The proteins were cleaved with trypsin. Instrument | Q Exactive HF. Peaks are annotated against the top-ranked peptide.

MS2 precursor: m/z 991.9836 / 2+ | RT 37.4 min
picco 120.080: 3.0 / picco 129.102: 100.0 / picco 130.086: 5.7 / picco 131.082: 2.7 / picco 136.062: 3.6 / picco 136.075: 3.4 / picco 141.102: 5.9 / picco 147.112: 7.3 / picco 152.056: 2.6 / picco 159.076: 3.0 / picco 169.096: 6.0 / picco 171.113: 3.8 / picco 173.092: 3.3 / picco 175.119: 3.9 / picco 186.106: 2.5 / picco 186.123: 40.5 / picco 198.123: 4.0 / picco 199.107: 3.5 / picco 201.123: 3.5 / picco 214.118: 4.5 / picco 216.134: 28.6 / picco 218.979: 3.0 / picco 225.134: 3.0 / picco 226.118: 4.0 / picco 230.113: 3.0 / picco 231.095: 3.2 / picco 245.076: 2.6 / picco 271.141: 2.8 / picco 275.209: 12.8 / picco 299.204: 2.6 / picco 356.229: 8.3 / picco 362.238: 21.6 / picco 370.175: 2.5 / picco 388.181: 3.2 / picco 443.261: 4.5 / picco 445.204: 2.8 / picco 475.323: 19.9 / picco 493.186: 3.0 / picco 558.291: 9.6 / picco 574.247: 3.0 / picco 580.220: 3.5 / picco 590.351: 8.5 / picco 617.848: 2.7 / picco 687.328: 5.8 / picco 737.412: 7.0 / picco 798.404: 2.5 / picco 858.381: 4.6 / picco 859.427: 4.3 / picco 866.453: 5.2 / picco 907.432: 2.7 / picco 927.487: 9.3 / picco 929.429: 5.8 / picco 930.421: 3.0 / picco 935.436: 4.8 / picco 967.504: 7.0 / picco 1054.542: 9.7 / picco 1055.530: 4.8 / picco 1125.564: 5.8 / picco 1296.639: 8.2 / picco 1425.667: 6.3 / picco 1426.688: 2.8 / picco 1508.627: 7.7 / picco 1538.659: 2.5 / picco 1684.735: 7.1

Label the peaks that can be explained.
147.11 y1 +K, 275.21 y2 +K, 362.24 y3 +S, 475.32 y4 +I, 590.35 y5 +D, 737.41 y6 +F, 866.45 y7 +E, 967.50 y8 +T, 1054.54 y9 +S, 1125.56 y10 +A, 1296.64 y12 +GN, 1425.67 y13 +E, 1684.74 y16 +GSD, 935.44 y18²⁺ +GK, 171.11 b2 +IG, 299.20 b3 +K, 356.23 b4 +G, 443.26 b5 +S, 558.29 b6 +D, 687.33 b7 +E, 858.38 b9 +GN, 929.43 b10 +A, 1508.63 b15, 129.10 y1-H2O, 130.09 y1-NH3, 388.18 internal KGSD, 120.08 immonium F

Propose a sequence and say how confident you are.
IGKGSDEGNASTEFDISKK - 99%

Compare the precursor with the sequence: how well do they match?
Theory gives m/z 991.9869; the error is then -3.3 ppm.

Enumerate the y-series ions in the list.
y1, y2, y3, y4, y5, y6, y7, y8, y9, y10, y12, y13, y16 and y18.